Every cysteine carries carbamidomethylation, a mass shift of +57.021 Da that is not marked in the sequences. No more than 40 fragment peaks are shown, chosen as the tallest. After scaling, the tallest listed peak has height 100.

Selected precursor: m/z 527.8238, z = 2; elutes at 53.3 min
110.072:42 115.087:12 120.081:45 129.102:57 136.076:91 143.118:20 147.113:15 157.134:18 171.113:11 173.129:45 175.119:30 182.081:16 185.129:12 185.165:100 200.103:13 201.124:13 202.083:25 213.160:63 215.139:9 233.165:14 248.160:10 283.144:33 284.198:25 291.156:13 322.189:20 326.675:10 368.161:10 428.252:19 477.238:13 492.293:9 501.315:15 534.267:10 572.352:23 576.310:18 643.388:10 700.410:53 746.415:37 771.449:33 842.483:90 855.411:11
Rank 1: LVAAGAAALAAR (99%)
Formula: C46H83N15O13
Share of listed intensity explained: 41%
From protein: Uncharacterized protein (CHLRE_04g217908v5, A0A2K3DTD6)
Position in protein: 2097-2108
Taxon: Chlamydomonas reinhardtii
Fragment matches: {"185.165": "a2", "842.483": "y10", "213.160": "b2", "700.410": "y8", "771.449": "y9", "175.119": "y1", "284.198": "b3", "572.352": "y6", "501.315": "y5", "200.103": "internal AAG", "643.388": "y7"}

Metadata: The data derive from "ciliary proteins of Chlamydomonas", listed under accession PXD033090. Sample origin: Chlamydomonas reinhardtii. Sample details: strain: 21gr (CC-1690, mt+); genotype: wild type; material: cilia. Protease used: trypsin. Which instrument and fragmentation? Q Exactive HF and HCD.